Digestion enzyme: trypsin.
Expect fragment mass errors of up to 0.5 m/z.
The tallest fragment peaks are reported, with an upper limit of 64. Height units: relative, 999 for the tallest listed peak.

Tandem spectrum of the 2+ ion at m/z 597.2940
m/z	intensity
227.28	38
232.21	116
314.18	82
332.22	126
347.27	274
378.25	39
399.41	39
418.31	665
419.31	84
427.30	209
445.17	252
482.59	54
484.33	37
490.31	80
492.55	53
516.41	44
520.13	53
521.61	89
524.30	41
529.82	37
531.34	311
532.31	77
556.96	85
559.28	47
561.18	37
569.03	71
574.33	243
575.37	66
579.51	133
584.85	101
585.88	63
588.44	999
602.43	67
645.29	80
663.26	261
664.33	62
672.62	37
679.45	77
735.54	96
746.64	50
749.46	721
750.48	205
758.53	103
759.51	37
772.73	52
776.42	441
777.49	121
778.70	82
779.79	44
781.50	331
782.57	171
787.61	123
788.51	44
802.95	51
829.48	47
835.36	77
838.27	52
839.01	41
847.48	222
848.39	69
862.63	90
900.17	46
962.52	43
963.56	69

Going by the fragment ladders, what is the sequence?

The precursor at m/z 597.2940 with charge 2+ has a neutral mass of 1192.573 Da.

y ions read from the C-terminal end; the starting point is water plus a proton (19.018):
y2 232.21: +213.19 = possibly G + R, or N + V
y3 347.27: +115.06 = D
y4 418.31: +71.04 = A
y5 531.34: +113.03 = L/I
y6 602.43: +71.09 = A
y7 749.46: +147.03 = F
y8 862.63: +113.17 = L/I
y9 963.56: +100.93 = T
Step from the last y ion to MH+: 230.02 = possibly D + D, or E + T, or M + V

Beginning at a proton (1.007), read the b ions from the N-terminus:
b? 332.22: +331.21 = an unread stretch
b? 445.17: +112.95 = L/I
b? 663.26: +218.09 = possibly A + F, or A + M(+15.99), or C + D, or M + S
b? 776.42: +113.16 = L/I
b? 847.48: +71.06 = A
b? 962.52: +115.04 = D
Delta mass, final b ion to full peptide (MH+ minus water): 213.05 = possibly G + R, or N + V

From these steps alone: [230.02 Da]TLFALAD[213.19 Da]. Each L may be isoleucine.

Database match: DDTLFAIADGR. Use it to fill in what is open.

Gap 230.02 -> DD (230.054)
Gap 213.19 -> GR (213.123)
The peptide's calculated mass is 1192.572 Da.

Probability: 99%
Labelled peaks:
y2+	232.21
b3-H2O+	314.18
b3+	332.22
y3+	347.27
y4+	418.31
y4+ isotope	419.31
b4-H2O+	427.30
b4+	445.17
y5+	531.34
y5+ isotope	532.31
b5-H2O+	574.33
b5-H2O+ isotope	575.37
p-H2O++	588.44
y6+	602.43
b6-H2O+	645.29
b6+	663.26
b6+ isotope	664.33
y7+	749.46
y7+ isotope	750.48
b7-H2O+	758.53
b7-H2O+ isotope	759.51
b7+	776.42
b7+ isotope	777.49
b8-H2O+	829.48
b8+	847.48
b8+ isotope	848.39
y8+	862.63
b9+	962.52
y9+	963.56